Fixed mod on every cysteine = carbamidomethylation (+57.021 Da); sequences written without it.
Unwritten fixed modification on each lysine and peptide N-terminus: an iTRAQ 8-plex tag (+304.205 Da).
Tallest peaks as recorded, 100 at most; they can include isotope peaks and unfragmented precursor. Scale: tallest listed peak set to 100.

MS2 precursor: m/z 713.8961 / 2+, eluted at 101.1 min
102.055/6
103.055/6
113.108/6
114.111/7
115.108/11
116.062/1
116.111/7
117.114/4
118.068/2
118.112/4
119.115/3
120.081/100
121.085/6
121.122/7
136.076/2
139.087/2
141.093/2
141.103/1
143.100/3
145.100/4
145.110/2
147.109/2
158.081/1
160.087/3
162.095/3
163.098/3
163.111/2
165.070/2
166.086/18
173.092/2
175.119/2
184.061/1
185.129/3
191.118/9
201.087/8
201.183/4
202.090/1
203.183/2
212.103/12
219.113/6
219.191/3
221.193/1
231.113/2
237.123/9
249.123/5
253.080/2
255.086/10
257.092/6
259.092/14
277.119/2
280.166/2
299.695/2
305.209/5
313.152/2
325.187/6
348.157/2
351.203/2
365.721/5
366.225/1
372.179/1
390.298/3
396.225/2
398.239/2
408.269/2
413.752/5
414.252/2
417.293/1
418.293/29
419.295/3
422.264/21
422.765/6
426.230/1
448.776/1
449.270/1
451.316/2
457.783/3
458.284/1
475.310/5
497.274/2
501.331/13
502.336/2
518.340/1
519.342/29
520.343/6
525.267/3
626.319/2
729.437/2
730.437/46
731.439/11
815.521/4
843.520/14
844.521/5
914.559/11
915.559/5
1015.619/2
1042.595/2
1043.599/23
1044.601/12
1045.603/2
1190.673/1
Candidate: ITPNLAEFAF [very strong, 99%]
Modifications: only the fixed ones | Chemical formula: C61[13C]7H103N14[15N]O18 | Calculated monoisotopic mass: 1425.7811 Da | Error: -2.4 ppm | Explained intensity: 56% | Protein match: Alpha-1-antitrypsin (SERPINA1, P01009) | Protein's organism: Homo sapiens | Precursor neutral mass: 1425.778 Da | Cleavage: one end was not made by the enzyme | Order not shown by the fragments: P3-N4
Fragment ions: 166.086 y1; 237.123 y2; 418.293 b1; 519.342 b2; 730.437 b4; 843.520 b5; 914.559 b6; 1043.599 b7; 1190.673 b8; 219.113 y2-H2O; 501.331 b2-H2O; 390.298 a1; 815.521 a5; 173.092 int. AE-CO; 185.129 int. LA; 201.087 int. AE; 212.103 int. PN; 249.123 int. EF-CO; 277.119 int. EF; 313.152 int. TPN; 325.187 int. PNL; 348.157 int. AEF; 396.225 int. PNLA; 426.230 int. TPNL; 525.267 int. PNLAE; 102.055 imm(E); 305.209 cleaved tag; 113.108 reporter ion; 114.111 reporter ion; 115.108 reporter ion; 116.111 reporter ion; 117.114 reporter ion; 118.112 reporter ion; 119.115 reporter ion; 121.122 reporter ion; 202.090 int. AE iso1; 419.295 b1 iso1; 502.336 b2-H2O iso1; 520.343 b2 iso1; 731.439 b4 iso1; 844.521 b5 iso1; 915.559 b6 iso1; 1044.601 b7 iso1; 1045.603 b7 iso2

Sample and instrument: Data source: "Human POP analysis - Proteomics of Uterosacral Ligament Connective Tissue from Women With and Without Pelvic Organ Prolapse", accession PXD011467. The origin of the sample is Homo sapiens. Sample details: material: uterosacral ligament connective tissue. Proteolysis was carried out with trypsin. The peptides were measured on Q Exactive.